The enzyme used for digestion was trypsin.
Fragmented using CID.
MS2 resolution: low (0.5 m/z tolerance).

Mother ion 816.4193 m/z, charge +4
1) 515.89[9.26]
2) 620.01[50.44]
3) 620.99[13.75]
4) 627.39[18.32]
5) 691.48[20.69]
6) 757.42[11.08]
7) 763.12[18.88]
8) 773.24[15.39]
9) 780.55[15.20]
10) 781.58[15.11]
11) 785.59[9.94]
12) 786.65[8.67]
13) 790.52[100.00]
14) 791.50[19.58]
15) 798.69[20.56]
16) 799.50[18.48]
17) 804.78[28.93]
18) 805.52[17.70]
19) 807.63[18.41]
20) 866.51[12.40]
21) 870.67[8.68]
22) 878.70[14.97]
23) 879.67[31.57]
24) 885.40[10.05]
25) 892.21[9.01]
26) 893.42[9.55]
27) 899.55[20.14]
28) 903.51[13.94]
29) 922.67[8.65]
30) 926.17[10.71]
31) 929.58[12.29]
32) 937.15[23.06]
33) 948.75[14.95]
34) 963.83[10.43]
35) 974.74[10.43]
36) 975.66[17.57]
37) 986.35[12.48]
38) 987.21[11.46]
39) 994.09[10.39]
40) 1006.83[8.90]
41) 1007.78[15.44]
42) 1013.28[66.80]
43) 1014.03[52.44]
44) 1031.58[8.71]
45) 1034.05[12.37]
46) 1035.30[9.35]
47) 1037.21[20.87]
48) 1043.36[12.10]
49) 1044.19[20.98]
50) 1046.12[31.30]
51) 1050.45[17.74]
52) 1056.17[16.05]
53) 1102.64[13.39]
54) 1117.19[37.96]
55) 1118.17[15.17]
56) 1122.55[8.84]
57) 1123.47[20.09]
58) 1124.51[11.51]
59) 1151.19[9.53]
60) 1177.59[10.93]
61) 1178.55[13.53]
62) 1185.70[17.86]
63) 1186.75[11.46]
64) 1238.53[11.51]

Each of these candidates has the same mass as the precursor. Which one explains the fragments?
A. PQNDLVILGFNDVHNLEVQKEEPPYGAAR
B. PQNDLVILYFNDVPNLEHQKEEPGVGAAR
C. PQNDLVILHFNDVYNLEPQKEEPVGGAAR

Candidate C: PQNDLVILHFNDVYNLEPQKEEPVGGAAR. Number of matched b and y ions: 14 for A, 15 for B and 24 for C.

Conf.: near certain
What each peak is: [(627.39, "y7"), (885.40, "y9 +EE"), (1238.53, "y12 +PQK"), (879.67, "y16++"), (1117.19, "y20++"), (1185.70, "y21++ +H"), (780.55, "b7"), (515.89, "b9++ +LH"), (1177.59, "b10 +F"), (892.21, "b15++"), (948.75, "b16++ +L"), (620.01, "y17+++ or y12++")]